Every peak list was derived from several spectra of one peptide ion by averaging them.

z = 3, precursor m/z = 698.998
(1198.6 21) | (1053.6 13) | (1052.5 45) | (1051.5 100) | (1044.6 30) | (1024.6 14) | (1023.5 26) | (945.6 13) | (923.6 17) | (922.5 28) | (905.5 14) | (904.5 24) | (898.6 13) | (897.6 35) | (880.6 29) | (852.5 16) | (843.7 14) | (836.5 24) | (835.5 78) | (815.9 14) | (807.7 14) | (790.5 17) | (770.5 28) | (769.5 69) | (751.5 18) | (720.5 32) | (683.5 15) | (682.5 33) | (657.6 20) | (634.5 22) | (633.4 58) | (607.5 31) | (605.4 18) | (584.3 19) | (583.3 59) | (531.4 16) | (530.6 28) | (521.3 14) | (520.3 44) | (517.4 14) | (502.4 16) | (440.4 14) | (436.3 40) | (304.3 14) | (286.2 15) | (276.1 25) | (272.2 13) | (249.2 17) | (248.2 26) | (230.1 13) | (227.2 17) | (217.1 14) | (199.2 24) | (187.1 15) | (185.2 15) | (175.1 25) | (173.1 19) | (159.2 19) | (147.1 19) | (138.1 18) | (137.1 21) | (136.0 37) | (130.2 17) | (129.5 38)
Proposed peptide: REAYLSDSEFQSVFGMTK (99%)
Elemental formula: C92H139N23O31S; Calculated mass: 2093.9728 Da; Intensity explained: 60%
Assignments:
- b9, 1051.5
- b7, 835.5
- y7, 769.5
- y5, 583.3
- b5, 633.4
- b9 iso1, 1052.5
- b4, 520.3
- y4, 436.3
- imm(Y), 136.0
- y8, 897.6
- y6, 682.5
- b6, 720.5
- y9, 1044.6
- y7 iso1, 770.5
- b8, 922.5
- y2, 248.2
- b8-H2O, 904.5
- b7 iso1, 836.5
- b5 iso1, 634.5
- b10, 1198.6
- y5 iso1, 584.3
- y1, 147.1
- y7-H2O, 751.5
- b8 iso1, 923.6
- y6 iso1, 683.5
- b2, 286.2
- b4 iso1, 521.3
- b9-H2O++, 517.4
- y8 iso1, 898.6

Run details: The sample was obtained from Zea mays. Fragment ions were generated by HCD. The fragment scans are low resolution (about ±0.5 m/z).